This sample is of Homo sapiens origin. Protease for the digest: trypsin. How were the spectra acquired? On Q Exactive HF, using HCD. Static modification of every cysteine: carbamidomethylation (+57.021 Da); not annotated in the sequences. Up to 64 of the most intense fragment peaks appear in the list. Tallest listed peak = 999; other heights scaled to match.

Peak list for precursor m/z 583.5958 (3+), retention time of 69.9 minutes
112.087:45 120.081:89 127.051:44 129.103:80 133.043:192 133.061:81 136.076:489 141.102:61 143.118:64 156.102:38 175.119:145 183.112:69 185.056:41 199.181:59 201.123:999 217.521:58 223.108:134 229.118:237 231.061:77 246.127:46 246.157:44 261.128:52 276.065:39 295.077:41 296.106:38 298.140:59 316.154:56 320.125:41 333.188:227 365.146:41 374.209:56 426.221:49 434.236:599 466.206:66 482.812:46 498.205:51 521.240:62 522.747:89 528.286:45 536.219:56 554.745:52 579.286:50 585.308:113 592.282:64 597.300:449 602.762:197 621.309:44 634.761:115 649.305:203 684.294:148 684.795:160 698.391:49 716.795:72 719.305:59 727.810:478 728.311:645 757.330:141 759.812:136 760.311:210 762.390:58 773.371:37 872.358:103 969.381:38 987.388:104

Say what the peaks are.
y1 175.119
y2 246.157
y3 333.188
y4 434.236
y5 597.300
y6 757.330
y7 872.358
y8 987.388
b3 374.209
b5 592.282
b6 649.305
b7 762.390
y5-H2O 579.286
y8-H2O 969.381
b5-CH4SO 528.286
b6-CH4SO 585.308
b7-CH4SO 698.391
a2 199.181
a6 621.309
immonium R-NH3 112.087
immonium C(cam) 133.043
immonium Y 136.076

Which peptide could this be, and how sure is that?
LLM[Oxidation]M[Oxidation]AGIDDCYTSAR - 0.99

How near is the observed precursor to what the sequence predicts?
The m/z calculates to 583.5933, so the error is +4.4 ppm.

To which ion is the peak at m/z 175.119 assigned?
That peak, m/z 175.119, is y1: the last residue (R), charge 1+.